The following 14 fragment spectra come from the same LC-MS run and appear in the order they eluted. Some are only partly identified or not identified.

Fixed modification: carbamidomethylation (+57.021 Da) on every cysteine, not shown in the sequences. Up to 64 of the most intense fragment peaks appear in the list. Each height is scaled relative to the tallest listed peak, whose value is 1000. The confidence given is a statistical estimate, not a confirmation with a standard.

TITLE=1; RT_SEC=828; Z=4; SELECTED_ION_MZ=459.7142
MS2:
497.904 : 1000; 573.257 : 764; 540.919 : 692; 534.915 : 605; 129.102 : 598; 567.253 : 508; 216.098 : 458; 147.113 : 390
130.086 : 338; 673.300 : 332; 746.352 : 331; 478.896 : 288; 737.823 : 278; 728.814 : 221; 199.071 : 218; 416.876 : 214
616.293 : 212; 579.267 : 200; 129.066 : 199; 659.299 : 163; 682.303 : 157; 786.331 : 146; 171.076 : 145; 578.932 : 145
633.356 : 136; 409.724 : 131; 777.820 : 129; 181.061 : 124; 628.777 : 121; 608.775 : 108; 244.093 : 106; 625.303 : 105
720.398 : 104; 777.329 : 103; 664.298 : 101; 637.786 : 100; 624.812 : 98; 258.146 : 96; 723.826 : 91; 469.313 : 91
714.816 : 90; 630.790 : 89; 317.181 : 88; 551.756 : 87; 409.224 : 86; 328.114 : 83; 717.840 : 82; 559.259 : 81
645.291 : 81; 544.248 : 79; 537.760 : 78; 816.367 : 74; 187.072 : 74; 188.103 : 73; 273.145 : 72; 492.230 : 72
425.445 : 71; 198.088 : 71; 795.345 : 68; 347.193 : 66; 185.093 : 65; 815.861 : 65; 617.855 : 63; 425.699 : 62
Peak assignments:
147.113,y1 +K
347.193,y3 +AE
624.812,y12^2
416.876,y12^3
717.840,y14^2 +GE
478.896,y14^3
746.352,y15^2 +G
497.904,y15^3
540.919,y16^3 +E
578.932,y17^3 +N
216.098,b2 +TN
129.102,y1-H2O
130.086,y1-NH3
258.146,y2-H2O
616.293,y12-NH3^2
198.088,b2-H2O
199.071,b2-NH3
328.114,b3-NH3
188.103,a2
244.093,EGG internal
579.267,y17^3 13C
Sequences that fit: {"TNEGGEGRAGGSRMEAEK": "good"}
Precursor mass error: +2.7 ppm
Organism: Homo sapiens

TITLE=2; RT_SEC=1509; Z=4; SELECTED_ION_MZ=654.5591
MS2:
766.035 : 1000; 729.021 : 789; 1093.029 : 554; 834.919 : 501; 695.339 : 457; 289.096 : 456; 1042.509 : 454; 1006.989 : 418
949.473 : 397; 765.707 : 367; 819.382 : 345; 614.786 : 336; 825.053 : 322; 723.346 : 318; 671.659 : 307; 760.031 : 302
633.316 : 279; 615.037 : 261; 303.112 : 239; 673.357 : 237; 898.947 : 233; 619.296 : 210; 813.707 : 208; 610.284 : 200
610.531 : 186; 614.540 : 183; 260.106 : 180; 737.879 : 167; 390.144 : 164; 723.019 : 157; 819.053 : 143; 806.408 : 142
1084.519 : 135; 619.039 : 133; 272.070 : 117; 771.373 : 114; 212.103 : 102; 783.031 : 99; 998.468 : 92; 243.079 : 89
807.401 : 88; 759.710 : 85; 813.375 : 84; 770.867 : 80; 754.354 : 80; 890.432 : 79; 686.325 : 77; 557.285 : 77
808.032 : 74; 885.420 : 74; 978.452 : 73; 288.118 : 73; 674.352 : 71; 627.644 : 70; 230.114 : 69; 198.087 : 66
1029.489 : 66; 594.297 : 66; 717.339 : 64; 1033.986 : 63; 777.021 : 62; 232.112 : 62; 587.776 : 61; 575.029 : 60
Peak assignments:
673.357,y11^2
737.879,y12^2 +E
806.408,y13^2 +H
834.919,y14^2 +G
898.947,y15^2 +Q
949.473,y16^2 +T
633.316,y16^3
1006.989,y17^2 +D
671.659,y17^3
1042.509,y18^2 +A
695.339,y18^3
1093.029,y19^2 +T
729.021,y19^3
825.053,y21^3 +CQ
619.039,y21^4
303.112,b2 +[Carbamyl]-VC
890.432,y15-NH3^2
998.468,y17-NH3^2
1033.986,y18-NH3^2
1084.519,y19-NH3^2
212.103,QT-H2O internal
230.114,QT internal
288.118,TAD internal
289.096,CQ internal
390.144,CQT internal
619.296,y21^4 13C
Sequences that fit: {"[Carbamyl]-VCQTADTQGHEHQTTRRSFNAK": "firm"}
Precursor mass error: +0.7 ppm
Organism: Homo sapiens

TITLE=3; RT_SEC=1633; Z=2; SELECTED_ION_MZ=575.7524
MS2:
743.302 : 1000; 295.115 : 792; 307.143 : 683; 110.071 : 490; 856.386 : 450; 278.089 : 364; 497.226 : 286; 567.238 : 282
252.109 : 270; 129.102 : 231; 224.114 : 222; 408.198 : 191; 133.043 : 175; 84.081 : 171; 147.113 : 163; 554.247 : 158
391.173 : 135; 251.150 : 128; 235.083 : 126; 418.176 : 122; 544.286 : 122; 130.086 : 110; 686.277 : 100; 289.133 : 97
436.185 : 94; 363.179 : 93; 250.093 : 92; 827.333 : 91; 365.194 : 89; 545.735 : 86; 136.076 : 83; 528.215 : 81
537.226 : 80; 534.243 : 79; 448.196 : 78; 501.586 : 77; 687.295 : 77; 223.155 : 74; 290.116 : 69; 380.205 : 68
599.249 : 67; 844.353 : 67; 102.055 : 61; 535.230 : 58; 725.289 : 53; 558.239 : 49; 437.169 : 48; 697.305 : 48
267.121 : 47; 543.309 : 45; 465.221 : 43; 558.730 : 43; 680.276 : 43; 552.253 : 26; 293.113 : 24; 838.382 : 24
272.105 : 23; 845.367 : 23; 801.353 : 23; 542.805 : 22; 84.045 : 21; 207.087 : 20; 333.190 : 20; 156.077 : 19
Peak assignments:
147.113,y1 +K
307.143,y2 +C
436.185,y3 +E
599.249,y4 +Y
686.277,y5 +S
743.302,y6 +G
856.386,y7 +L
497.226,y8^2 +H
295.115,b2 +[Carbamyl]-NH
408.198,b3 +L
465.221,b4 +G
552.253,b5 +S
844.353,b7 +YE
129.102,y1-H2O
130.086,y1-NH3
289.133,y2-H2O
290.116,y2-NH3
418.176,y3-H2O
725.289,y6-H2O
838.382,y7-H2O
278.089,b2-NH3
391.173,b3-NH3
448.196,b4-NH3
534.243,b5-H2O
535.230,b5-NH3
697.305,b6-H2O
827.333,b7-NH3
267.121,a2
380.205,a3
567.238,prec-NH3^2
223.155,HL-CO internal
251.150,HL internal
293.113,YE internal
437.169,GSYE internal
84.045,Imm-E-H2O
84.081,Imm-K-NH3
102.055,Imm-E
110.071,Imm-H
133.043,Imm-C(cam)
136.076,Imm-Y
Sequences that fit: {"[Carbamyl]-NHLGSYECK": "firm"}
Precursor mass error: +2.6 ppm
Organism: Homo sapiens

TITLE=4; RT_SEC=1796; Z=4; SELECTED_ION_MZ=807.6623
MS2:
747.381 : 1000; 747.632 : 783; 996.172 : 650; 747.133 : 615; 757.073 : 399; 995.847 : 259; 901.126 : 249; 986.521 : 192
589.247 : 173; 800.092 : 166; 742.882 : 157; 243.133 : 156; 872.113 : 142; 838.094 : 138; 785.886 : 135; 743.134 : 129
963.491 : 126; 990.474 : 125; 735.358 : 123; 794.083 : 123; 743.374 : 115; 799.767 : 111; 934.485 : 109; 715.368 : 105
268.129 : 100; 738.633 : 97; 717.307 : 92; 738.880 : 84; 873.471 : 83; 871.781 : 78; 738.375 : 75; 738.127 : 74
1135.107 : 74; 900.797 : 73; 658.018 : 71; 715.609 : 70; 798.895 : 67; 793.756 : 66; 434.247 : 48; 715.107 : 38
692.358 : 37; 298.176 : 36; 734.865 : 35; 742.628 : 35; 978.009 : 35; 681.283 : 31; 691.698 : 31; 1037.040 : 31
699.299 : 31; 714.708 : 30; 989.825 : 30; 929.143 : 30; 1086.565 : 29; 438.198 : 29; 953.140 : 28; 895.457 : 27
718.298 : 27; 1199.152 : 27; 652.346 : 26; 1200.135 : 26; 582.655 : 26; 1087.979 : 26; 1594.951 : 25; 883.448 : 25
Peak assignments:
873.471,y16^2
582.655,y16^3
986.521,y18^2 +PE
658.018,y18^3
1037.040,y19^2 +T
691.698,y19^3
1086.565,y20^2 +V
1135.107,y21^2 +P
757.073,y21^3
1199.152,y22^2 +Q
799.767,y22^3
838.094,y23^3 +D
871.781,y24^3 +T
900.797,y25^3 +S
934.485,y26^3 +T
963.491,y27^3 +S
995.847,y28^3 +P
747.133,y28^4
243.133,b2 +LE
978.009,y18-NH3^2
298.176,PVT internal
589.247,PSTSTD internal
747.381,y28^4 13C
747.632,y28^4 13C2
872.113,y24^3 13C
Sequences that fit: {"LEPSTSTDQPVTPEPTSQATRGRTNRSSVK": "good"}
Precursor mass error: +0.7 ppm
Organism: Homo sapiens

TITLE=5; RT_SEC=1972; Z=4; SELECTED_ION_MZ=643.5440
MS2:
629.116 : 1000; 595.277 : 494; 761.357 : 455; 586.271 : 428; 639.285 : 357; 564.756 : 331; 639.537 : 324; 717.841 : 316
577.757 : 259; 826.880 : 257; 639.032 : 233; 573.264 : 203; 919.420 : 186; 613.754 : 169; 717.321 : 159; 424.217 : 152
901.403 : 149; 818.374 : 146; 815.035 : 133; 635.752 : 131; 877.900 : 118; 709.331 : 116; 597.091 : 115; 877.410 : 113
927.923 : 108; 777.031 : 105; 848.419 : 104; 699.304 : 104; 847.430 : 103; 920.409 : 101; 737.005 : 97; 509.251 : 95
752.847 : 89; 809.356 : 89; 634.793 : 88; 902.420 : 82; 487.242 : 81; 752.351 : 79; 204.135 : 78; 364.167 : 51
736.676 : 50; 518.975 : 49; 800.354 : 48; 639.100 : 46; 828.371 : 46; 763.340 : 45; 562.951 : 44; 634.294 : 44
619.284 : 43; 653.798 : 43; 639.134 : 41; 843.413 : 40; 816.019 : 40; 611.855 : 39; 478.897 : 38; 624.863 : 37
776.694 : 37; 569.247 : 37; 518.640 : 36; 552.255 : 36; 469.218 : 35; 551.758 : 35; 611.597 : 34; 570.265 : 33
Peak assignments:
204.135,y2 +GK
364.167,y3 +C
717.841,y12^2
478.897,y12^3
761.357,y13^2 +S
826.880,y14^2 +M
877.410,y15^2 +T
927.923,y16^2 +T
776.694,y20^3
717.321,b6
818.374,b7 +T
919.420,b8 +T
569.247,b10^2 +MS
736.676,b19^3
709.331,y12-NH3^2
752.351,y13-H2O^2
752.847,y13-NH3^2
469.218,b4-H2O
570.265,b5-H2O
699.304,b6-H2O
800.354,b7-H2O
901.403,b8-H2O
639.032,prec-H2O^4
639.285,prec-NH3^4
639.537,prec-NH3^4 13C
737.005,b19^3 13C
Sequences that fit: {"ENSRTETTMSPPRAFACRDCGK": "good"}
Precursor mass error: +1.7 ppm
Organism: Homo sapiens

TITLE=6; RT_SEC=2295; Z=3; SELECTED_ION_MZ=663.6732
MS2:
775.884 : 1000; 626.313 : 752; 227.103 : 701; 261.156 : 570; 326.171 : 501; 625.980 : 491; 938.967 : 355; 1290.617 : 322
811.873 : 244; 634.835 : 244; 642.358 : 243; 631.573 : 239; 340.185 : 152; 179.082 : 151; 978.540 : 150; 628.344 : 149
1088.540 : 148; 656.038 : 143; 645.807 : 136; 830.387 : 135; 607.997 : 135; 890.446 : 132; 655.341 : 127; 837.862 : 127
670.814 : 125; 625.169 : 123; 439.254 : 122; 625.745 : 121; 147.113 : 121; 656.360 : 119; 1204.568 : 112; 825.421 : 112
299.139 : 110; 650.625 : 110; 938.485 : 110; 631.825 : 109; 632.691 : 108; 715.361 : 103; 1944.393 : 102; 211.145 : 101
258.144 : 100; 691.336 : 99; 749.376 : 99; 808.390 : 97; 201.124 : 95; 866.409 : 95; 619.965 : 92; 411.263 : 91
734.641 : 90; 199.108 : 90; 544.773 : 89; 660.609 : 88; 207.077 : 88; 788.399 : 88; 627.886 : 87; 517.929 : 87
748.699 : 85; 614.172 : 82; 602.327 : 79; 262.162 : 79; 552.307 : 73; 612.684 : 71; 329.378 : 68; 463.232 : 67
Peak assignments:
147.113,y1 +K
261.156,y2 +N
890.446,y8
1088.540,y10 +TP
544.773,y10^2
670.814,y12^2 +HD
775.884,y14^2 +PL
825.421,y15^2 +V
625.980,y17^3 +PE
211.145,b2 +IP
340.185,b3 +E
439.254,b4 +V
411.263,a4
326.171,PEV internal
463.232,PLHD internal
626.313,y17^3 13C
Sequences that fit: {"IPEVPLHDTPERSAADNK": "good"}
Precursor mass error: +0.7 ppm
Organism: Homo sapiens

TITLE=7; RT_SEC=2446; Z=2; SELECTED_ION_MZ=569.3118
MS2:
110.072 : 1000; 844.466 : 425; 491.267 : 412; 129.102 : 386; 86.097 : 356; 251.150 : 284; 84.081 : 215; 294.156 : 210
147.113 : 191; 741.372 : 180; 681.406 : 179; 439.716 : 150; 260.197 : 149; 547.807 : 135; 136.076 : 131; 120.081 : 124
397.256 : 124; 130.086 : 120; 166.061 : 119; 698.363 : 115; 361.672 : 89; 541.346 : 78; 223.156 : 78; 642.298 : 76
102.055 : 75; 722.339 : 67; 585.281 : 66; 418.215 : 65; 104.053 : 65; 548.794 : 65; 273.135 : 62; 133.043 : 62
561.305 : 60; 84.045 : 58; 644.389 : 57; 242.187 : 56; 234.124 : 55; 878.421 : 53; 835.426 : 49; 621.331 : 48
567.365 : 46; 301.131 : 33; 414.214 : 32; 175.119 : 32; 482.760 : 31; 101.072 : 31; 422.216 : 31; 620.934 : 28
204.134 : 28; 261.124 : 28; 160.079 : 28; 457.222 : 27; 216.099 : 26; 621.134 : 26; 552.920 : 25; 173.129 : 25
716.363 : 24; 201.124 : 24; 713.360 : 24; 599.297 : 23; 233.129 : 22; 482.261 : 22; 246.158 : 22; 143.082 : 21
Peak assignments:
147.113,y1 +K
260.197,y2 +L
397.256,y3 +H
567.365,y5 +AV
681.406,y6 +N
844.466,y7 +Y
491.267,y8^2 +H
294.156,b2 +[Carbamyl]-IH
457.222,b3 +Y
642.298,b5 +NA
741.372,b6 +V
878.421,b7 +H
439.716,b7^2
130.086,y1-NH3
242.187,y2-H2O
482.760,y8-NH3^2
129.102,a1
223.156,HL-CO internal
251.150,HL internal
273.135,HY-CO internal
301.131,HY internal
422.216,NAVH internal
84.081,Imm-K-NH3
86.097,Imm-L/I
110.072,Imm-H
136.076,Imm-Y
Sequences that fit: {"[Carbamyl]-IHYNAVHLK": "firm"}
Precursor mass error: -0.0 ppm

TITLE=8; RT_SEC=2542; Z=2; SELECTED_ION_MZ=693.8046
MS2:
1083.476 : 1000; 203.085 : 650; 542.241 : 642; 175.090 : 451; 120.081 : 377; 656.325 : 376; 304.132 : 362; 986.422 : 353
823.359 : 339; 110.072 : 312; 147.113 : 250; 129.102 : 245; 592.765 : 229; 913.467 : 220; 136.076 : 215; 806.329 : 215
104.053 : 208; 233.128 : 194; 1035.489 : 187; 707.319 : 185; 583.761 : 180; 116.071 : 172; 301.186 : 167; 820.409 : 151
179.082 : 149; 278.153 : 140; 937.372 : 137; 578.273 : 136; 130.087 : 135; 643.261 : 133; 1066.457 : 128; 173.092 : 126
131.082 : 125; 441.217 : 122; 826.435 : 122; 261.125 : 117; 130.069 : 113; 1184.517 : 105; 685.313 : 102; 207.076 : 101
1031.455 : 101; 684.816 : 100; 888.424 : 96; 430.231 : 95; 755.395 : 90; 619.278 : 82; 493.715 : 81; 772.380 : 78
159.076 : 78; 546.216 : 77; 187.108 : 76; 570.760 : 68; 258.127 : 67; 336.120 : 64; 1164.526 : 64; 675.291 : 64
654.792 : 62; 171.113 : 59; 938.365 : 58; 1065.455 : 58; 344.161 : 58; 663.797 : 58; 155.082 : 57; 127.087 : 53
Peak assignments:
147.113,y1 +K
278.153,y2 +M
441.217,y3 +Y
578.273,y4 +H
823.359,y6 +MN
986.422,y7 +Y
493.715,y7^2
1083.476,y8 +P
542.241,y8^2
1184.517,y9 +T
592.765,y9^2
203.085,b2 +MA
304.132,b3 +T
129.102,y1-H2O
130.087,y1-NH3
261.125,y2-NH3
675.291,y5-NH3
806.329,y6-NH3
1066.457,y8-NH3
583.761,y9-H2O^2
619.278,y10-H2O^2
175.090,a2
155.082,AT-H2O internal
173.092,AT internal
546.216,YMNH internal
643.261,PYMNH internal
104.053,Imm-M
110.072,Imm-H
136.076,Imm-Y
Sequences that fit: {"MATPYMNHYMK": "firm"}
Precursor mass error: +1.2 ppm
Organism: Homo sapiens

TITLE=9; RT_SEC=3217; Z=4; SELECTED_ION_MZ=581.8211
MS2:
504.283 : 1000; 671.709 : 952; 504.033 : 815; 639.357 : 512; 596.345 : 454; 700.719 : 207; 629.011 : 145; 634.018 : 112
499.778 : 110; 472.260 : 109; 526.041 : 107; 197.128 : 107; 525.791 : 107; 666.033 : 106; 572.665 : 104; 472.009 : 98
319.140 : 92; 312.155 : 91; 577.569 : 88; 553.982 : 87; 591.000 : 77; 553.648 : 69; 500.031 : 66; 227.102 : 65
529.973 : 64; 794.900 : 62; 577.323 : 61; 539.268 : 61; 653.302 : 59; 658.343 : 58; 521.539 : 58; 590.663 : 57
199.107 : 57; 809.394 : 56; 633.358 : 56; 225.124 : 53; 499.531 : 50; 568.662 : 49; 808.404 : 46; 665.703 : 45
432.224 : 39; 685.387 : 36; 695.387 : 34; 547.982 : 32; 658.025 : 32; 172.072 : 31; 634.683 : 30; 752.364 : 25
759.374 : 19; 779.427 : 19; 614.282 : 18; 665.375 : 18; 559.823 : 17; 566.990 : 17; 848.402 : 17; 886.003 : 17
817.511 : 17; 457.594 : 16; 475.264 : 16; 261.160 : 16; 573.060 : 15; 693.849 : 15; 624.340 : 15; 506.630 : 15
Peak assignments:
665.375,y5
529.973,y13^3
572.665,y14^3 +Q
596.345,y15^3 +A
639.357,y16^3 +E
671.709,y17^3 +P
504.033,y17^4
700.719,y18^3 +S
525.791,y18^4
225.124,b2 +[Gln->pyro-Glu]-QL
312.155,b3 +S
197.128,a2
577.323,prec-H2O^4
577.569,prec-NH3^4
504.283,y17^4 13C
526.041,y18^4 13C
Sequences that fit: {"[Gln->pyro-Glu]-QLSPEAQARINARLQQYRAK": "good"}
Precursor mass error: +1.9 ppm
Organism: Homo sapiens

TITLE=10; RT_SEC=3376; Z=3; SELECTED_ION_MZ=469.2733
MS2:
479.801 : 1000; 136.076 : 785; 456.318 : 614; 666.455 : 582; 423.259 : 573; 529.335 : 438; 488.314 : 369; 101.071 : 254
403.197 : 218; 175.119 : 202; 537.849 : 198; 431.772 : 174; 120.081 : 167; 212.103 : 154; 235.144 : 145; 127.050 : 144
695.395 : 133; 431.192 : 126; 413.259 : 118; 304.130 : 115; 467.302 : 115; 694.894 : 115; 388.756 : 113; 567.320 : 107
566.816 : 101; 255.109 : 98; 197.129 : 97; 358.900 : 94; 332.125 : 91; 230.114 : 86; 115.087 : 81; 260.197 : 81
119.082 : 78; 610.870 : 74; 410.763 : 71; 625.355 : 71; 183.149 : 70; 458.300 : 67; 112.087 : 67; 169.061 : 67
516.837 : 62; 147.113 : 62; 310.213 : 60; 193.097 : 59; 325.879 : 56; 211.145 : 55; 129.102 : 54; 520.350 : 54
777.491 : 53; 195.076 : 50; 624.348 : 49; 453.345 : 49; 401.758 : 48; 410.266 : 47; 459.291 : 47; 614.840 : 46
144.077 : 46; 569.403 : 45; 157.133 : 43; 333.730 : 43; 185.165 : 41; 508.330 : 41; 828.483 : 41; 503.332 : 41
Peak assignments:
175.119,y1 +R
431.772,y6^2
488.314,y7^2 +I
537.849,y8^2 +V
358.900,y8^3
169.061,b2 +[Gln->pyro-Glu]-QG
332.125,b3 +Y
431.192,b4 +V
566.816,b9^2
413.259,y3-NH3
423.259,y6-NH3^2
479.801,y7-NH3^2
529.335,y8-NH3^2
610.870,y9-NH3^2
304.130,a3
403.197,a4
101.071,Imm-Q
112.087,Imm-R-NH3
136.076,Imm-Y
567.320,b9^2 13C
Sequences that fit: {"[Gln->pyro-Glu]-QGYVIYRIRVR": "firm"}
Precursor mass error: -0.7 ppm
Organism: Homo sapiens

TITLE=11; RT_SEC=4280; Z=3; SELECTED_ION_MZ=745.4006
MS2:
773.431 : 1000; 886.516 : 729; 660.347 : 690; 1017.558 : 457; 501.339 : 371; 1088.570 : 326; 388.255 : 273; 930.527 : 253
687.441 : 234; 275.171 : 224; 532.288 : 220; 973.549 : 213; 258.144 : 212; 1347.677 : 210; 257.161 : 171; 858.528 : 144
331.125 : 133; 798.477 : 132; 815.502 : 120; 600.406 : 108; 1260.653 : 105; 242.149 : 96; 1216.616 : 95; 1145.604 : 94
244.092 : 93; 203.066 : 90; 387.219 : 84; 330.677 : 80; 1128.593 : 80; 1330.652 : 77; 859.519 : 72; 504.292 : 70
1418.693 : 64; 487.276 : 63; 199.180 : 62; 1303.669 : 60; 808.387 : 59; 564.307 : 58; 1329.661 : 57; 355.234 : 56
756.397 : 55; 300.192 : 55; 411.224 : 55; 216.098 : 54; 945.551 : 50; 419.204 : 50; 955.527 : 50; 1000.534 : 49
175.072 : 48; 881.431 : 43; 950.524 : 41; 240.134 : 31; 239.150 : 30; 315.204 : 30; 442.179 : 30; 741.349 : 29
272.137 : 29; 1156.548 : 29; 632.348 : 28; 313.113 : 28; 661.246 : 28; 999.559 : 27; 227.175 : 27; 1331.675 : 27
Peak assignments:
275.171,y2 +QK
388.255,y3 +I
501.339,y4 +L
600.406,y5 +V
687.441,y6 +S
815.502,y7 +Q
930.527,y8 +D
1017.558,y9 +S
1260.653,y11 +DQ
1347.677,y12 +S
272.137,b2 +DR
419.204,b3 +F
532.288,b4 +I
660.347,b5 +Q
330.677,b5^2
773.431,b6 +L
387.219,b6^2
886.516,b7 +L
973.549,b8 +S
487.276,b8^2
1088.570,b9 +D
1303.669,b11 +QS
1418.693,b12 +D
257.161,y2-H2O
258.144,y2-NH3
798.477,y7-NH3
1000.534,y9-NH3
1128.593,y10-NH3
564.307,y10-H2O^2
1329.661,y12-H2O
1330.652,y12-NH3
808.387,b14-H2O^2
504.292,a4
632.348,a5
945.551,a8
175.072,SD-CO internal
199.180,LL-CO internal
203.066,SD internal
216.098,QS internal
227.175,LL internal
242.149,IQ internal
244.092,DQ internal
300.192,SVL internal
313.113,SDQ-H2O internal
331.125,SDQ internal
355.234,IQL internal
Sequences that fit: {"DRFIQLLSDQSDQSVLIQK with an M+1 precursor": "good"}
Organism: Homo sapiens

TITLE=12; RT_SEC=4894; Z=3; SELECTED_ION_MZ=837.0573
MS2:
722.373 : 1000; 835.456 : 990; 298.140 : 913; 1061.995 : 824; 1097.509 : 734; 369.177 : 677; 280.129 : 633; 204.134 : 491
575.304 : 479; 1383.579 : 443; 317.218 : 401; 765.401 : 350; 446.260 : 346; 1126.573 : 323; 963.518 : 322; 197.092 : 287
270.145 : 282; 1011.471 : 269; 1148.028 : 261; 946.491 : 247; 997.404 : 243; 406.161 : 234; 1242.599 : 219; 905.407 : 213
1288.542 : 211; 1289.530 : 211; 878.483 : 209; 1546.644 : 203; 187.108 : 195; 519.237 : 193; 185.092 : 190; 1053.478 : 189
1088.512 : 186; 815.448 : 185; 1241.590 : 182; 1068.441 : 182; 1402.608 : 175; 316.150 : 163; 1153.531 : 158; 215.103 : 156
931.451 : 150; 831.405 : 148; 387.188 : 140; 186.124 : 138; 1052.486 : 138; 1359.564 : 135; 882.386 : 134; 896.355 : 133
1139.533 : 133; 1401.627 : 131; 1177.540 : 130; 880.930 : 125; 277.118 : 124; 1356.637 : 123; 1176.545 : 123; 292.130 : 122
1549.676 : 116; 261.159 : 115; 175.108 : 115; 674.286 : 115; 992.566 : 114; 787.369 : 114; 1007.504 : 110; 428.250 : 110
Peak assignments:
204.134,y2 +GK
317.218,y3 +L
446.260,y4 +E
575.304,y5 +E
722.373,y6 +F
835.456,y7 +L
963.518,y8 +Q
1126.573,y9 +Y
1241.590,y10 +D
1356.637,y11 +D
880.930,y14^2 +RFT
931.451,y15^2 +T
1011.471,y16^2 +C
1061.995,y17^2 +T
1097.509,y18^2 +A
1148.028,y19^2 +T
215.103,b2 +[Acetyl]-AT
316.150,b3 +T
387.188,b4 +A
905.407,b8
1052.486,b9 +F
1153.531,b10 +T
1383.579,b12 +DD
1546.644,b13 +Y
186.124,y2-H2O
428.250,y4-H2O
946.491,y8-NH3
1053.478,y17-NH3^2
1088.512,y18-H2O^2
1139.533,y19-NH3^2
197.092,b2-H2O
298.140,b3-H2O
369.177,b4-H2O
187.108,a2
261.159,LF internal
277.118,FE internal
292.130,YQ internal
406.161,FEE internal
519.237,TCTR internal
1242.599,y10 13C
Sequences that fit: {"[Acetyl]-ATTATCTRFTDDYQLFEELGK": "firm"}
Precursor mass error: +0.9 ppm
Organism: Homo sapiens

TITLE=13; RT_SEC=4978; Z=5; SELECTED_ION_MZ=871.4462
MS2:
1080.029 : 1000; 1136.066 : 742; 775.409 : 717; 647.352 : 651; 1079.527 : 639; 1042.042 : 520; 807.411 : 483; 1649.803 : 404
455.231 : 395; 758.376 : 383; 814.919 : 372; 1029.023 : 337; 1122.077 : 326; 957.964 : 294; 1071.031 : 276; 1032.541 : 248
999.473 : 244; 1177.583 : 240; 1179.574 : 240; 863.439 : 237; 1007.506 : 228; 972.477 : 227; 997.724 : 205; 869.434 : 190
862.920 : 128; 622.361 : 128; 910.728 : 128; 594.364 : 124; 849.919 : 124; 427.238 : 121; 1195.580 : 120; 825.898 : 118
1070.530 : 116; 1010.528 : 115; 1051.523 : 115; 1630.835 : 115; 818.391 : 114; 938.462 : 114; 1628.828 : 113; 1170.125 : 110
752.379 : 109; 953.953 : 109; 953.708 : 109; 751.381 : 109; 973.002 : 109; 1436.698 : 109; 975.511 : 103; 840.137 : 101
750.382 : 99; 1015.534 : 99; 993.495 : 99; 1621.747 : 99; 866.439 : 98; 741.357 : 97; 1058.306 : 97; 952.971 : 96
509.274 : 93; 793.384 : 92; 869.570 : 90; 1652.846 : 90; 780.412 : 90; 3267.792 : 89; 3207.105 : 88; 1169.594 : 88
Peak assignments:
647.352,y6
775.409,y7 +Q
975.511,y9 +SL
1032.541,y10 +G
1628.828,y16
814.919,y16^2
993.495,y19^2 +PM[Oxidation]I
1042.042,y20^2 +P
1649.803,b13
957.964,b16^2 +PPA
1007.506,b17^2 +V
1079.527,b19^2 +SG
1136.066,b20^2 +I
758.376,y7-NH3
1015.534,y10-NH3
1070.530,b19-H2O^2
1071.031,b19-NH3^2
1652.846,b30-NH3^2
455.231,IPPM[Oxidation] internal
509.274,PPAVSG internal
1080.029,b19^2 13C
Sequences that fit: {"VDPFYRHSLFHSYPPAVSGIPPM[Oxidation]IPPTGPFGSLQGAFQPK": "good"}
Precursor mass error: +1.5 ppm
Organism: Homo sapiens

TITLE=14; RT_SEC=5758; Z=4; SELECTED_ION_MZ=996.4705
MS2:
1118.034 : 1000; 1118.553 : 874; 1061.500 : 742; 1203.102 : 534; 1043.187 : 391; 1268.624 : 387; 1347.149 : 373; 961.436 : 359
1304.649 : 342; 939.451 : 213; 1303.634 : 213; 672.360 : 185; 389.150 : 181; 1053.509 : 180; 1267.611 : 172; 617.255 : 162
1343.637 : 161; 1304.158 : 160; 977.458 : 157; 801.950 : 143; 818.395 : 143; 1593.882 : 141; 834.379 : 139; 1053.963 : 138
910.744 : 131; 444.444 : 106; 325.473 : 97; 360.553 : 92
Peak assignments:
801.950,y15^2
939.451,y17^2 +CD
1061.500,y19^2 +ED
1118.034,y20^2 +L
1203.102,y22^2 +GL
1267.611,y23^2 +E
961.436,b9
389.150,DLC internal
Sequences that fit: {"ASSDLCDLVSNQSAEGLLEDCDLFGPARDDVLAMAVK with an M+1 precursor": "tentative"}

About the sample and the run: Biological source: Homo sapiens. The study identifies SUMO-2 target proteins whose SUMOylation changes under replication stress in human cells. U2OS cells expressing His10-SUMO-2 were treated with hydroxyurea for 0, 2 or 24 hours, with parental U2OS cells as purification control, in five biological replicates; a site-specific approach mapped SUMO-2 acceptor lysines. The sample: strain: U2OS; treatment: hydroxyurea; time: 2 h; extract: His10-SUMO-2 conjugate purification (denaturing). enzyme=trypsin. Fragmentation by HCD.